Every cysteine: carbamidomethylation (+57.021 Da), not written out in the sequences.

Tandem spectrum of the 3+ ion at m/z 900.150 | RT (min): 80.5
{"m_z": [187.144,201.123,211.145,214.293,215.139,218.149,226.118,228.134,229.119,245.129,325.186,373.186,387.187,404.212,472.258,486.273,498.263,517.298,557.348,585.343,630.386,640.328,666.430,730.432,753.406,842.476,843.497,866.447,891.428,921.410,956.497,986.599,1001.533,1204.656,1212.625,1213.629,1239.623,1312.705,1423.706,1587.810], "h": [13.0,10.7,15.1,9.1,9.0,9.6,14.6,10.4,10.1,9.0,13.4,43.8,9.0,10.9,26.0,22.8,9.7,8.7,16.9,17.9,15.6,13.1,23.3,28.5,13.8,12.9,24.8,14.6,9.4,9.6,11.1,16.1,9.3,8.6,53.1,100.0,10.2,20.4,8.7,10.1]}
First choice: TLPGGISVEIPQGGENYGSLVLIQEK
Probability: 60%
Other contenders: other, probability 40%
Observed mass: 2697.428 Da
Matched peaks:
ion	m/z
a2	187.144
b2	215.139
y3-NH3	387.187
y3	404.212
y4	517.298
y5	630.386
y16++	866.447
y9	986.599
Looks chimeric with: IPFQVPDSAPWIEVAK [z=2] - b2 211.145, y2 218.149, b4 486.273, b5 585.343, y7 842.476, y11 1212.625

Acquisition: Sample: Dreissena polymorpha. For digestion, trypsin was used. What were the spectra measured on? Q Exactive.